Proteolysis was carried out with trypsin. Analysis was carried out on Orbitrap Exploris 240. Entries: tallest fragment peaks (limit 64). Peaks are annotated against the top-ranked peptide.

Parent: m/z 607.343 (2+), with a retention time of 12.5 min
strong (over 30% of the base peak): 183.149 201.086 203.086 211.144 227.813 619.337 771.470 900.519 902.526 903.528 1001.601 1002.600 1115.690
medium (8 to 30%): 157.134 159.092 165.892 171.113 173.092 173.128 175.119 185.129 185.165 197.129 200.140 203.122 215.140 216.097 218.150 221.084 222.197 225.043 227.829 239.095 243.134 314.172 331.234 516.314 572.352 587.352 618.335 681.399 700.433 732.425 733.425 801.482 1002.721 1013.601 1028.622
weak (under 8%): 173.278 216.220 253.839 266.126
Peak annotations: 173.092 [a2], 175.119 [y1], 201.086 [b2], 314.172 [b3], 516.314 [y4], 587.352 [y5], 700.433 [y6], 771.470 [y7], 900.519 [y8], 1013.601 [y9]
Top candidate: AELEALAEVLR, 99%
PTMs: none
Molecular formula: C53H92N14O18
Theoretical neutral mass: 1212.6714 Da
Share of listed intensity explained: 21%
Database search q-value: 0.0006
Observed mass: 1212.671 Da